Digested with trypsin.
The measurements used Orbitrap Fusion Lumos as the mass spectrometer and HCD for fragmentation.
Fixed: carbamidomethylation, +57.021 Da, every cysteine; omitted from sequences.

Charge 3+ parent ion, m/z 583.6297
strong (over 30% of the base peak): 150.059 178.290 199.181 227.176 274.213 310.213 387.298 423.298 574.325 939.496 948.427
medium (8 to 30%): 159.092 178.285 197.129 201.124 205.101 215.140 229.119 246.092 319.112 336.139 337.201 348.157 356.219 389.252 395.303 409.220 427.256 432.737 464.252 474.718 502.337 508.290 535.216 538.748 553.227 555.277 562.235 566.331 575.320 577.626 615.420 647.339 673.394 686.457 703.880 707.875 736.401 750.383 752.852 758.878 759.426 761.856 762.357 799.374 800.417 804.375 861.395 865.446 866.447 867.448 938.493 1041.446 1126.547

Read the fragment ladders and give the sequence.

The precursor's neutral mass is 1747.867 Da, given m/z 583.6297 and charge 3+.

The y ladder begins at 19.018 (water plus a proton) and is read from the C-terminus:
y1 150.059: +131.041 = M
y2 336.139: +186.080 = W
y4 562.235: +226.096 = a gap that could be E + P
y6 804.375: +242.140 = a gap that could be E + L/I, or K + N
y7 861.395: +57.020 = G
y8 948.427: +87.032 = S
The last y ion falls 800.45 short of MH+, which corresponds to a gap, not read here

b fragments, read from the N-terminus, starting with one proton (1.007):
b2 227.176: +226.169 = perhaps L/I + L/I
b3 356.219: +129.043 = E
b4 427.256: +71.037 = A
b5 574.325: +147.069 = F
b6 673.394: +99.069 = V

From b 673.394, y 948.427 and the neutral mass: 128.06 = Q

Partial sequence: [226.169 Da]EAFVQSG[242.140 Da][226.096 Da]WM.

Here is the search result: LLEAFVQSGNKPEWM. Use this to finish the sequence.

LL weighs 226.168, for the gap of 226.169.
NK weighs 242.138, for the gap of 242.140.
PE weighs 226.095, for the gap of 226.096.
The whole peptide comes to 1747.860 Da, against 1747.867 measured.

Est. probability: 99%
Assignments: 150.059 = y1, 336.139 = y2, 562.235 = y4, 804.375 = y6, 861.395 = y7, 948.427 = y8, 474.718 = y8++, 538.748 = y9++, 761.856 = y13++, 227.176 = b2, 356.219 = b3, 427.256 = b4, 574.325 = b5, 673.394 = b6, 800.417 = b14++, 752.852 = y13-H2O++, 199.181 = a2, 577.626 = precursor-H2O+++, 348.157 = internal-EAF, 159.092 = W immonium, 762.357 = y13++ 13C